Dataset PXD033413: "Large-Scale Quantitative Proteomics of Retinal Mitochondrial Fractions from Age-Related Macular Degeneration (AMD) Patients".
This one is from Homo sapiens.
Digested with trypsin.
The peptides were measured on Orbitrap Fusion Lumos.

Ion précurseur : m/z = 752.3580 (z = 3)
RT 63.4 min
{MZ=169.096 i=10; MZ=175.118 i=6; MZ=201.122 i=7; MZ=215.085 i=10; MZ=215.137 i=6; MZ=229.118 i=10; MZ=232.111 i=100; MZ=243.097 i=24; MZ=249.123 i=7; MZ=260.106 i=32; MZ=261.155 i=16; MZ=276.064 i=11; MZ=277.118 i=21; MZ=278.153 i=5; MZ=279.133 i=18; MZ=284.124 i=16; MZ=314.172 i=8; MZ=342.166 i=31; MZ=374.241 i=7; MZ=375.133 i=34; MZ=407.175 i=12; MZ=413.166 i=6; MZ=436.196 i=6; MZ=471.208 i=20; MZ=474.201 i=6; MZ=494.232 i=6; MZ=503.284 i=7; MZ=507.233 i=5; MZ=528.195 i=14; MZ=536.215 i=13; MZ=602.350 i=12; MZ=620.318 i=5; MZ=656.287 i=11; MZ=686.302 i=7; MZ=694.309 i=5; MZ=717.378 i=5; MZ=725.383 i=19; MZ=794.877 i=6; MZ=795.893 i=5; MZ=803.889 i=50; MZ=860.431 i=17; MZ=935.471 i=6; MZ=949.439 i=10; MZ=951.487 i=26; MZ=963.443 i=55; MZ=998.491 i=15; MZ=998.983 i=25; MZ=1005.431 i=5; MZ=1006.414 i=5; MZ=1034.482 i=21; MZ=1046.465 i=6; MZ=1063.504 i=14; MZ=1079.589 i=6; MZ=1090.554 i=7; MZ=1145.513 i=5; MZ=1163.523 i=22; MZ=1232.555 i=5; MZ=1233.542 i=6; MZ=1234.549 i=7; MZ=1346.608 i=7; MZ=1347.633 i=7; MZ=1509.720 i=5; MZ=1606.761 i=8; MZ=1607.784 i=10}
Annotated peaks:
- y2, 261.155
- y3, 374.241
- y4, 503.284
- y5, 602.350
- y6, 717.378
- y8, 951.487
- y9, 1079.589
- y13, 1509.720
- y14, 1606.761
- y14(2+), 803.889
- y15(2+), 860.431
- y17(2+), 998.491
- b2, 260.106
- b3, 407.175
- b4, 536.215
- y14-H2O(2+), 794.877
- b18-NH3(2+), 1046.465
- a2, 232.111
- internal-PAEN[+0.9840], 413.166
- internal-PAEN[+0.9840]D, 528.195
- internal-PAEN[+0.9840]DK, 656.287
Possible peptides:
1) C[+57.0215]VFELPAEN[+0.9840]DKPHDVEINK [90%]
Modifications: carbamidomethylation on C1 and deamidation on N9
Formula: C98H151N25O34S
Intensity explained: 41%
Backbone bonds with an ion: 12 of 18
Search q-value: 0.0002
Protein: Vesicle-associated membrane protein-associated protein B/C (VAPB, O95292)
Residues: 121-139
Species: Homo sapiens
Precursor neutral mass: 2254.052 Da
Residues whose order the peaks leave open: C1-V2, A7-D10, P12-H13, N18-K19